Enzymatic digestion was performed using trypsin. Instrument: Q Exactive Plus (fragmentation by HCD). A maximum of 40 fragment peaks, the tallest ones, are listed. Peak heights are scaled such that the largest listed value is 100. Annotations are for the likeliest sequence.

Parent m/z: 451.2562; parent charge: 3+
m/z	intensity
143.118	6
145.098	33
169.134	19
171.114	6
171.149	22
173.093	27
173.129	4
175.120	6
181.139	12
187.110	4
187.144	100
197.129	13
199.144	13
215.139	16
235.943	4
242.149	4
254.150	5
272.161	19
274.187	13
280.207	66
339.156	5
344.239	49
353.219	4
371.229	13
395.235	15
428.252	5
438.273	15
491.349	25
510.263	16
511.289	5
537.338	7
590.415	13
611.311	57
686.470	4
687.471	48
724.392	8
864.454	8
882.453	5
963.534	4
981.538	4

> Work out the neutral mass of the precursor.
(m/z − 1.00728) × 3 = 1350.747 Da.

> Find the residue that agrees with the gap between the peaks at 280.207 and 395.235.
Measured gap 115.028 versus residue mass 115.027: a match to aspartate (D).

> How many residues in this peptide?
Length: 13 residues.

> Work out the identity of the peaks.
181.139	y1
280.207	y2
395.235	y3
510.263	y4
611.311	y5
724.392	y6
981.538	y9
173.093	b2
272.161	b3
371.229	b4
864.454	y8-18
254.150	b3-18
353.219	b4-18
145.098	a2
143.118	AV-28 internal
171.114	AV internal
171.149	VV-28 internal
187.144	TI-28 internal
197.129	TI-18 internal
199.144	VV internal
215.139	TI internal

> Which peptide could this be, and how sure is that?
* TAVVVGTITDDVR(+6) (prob. 0.99)

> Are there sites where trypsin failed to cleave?
No missed cleavages.

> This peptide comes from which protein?
Large ribosomal subunit protein eL18 (RPL18, Q07020), residues 79 to 91.

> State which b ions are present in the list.
b2, b3 and b4.

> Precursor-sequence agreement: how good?
Taking 451.2556 as the calculated m/z, the error equals +1.3 ppm.